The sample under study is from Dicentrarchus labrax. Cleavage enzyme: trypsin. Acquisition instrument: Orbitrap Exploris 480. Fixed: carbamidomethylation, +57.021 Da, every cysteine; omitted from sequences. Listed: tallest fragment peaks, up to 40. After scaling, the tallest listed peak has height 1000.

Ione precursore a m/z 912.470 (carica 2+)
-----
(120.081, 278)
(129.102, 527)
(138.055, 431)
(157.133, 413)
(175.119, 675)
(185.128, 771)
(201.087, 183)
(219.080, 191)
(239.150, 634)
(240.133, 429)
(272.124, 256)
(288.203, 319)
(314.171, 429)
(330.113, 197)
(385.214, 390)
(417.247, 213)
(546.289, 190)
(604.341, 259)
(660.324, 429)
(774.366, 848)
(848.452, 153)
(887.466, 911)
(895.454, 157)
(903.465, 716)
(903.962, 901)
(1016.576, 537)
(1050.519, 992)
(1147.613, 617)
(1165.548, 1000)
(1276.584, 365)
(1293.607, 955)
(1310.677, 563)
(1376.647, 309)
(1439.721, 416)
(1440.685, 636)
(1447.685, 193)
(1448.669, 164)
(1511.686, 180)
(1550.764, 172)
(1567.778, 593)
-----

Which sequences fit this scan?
{"QKQEYMELGLTQTVR": "very high, 99%"}

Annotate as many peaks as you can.
y1	175.119
b2-H2O	239.150
b2-NH3	240.133
y5	604.341
p-H2O^2	903.465
p-NH3^2	903.962
y9	1016.576
y10	1147.613
y11	1310.677
y12	1439.721
b13	1550.764
y13	1567.778
Probably mixed in: IAEAM[Oxidation]QDYLNNEEIR (2+), giving b2 185.128, y2 288.203, b3 314.171, y3 417.247, y4 546.289, y8 1050.519, y9 1165.548, y10 1293.607, y12 1511.686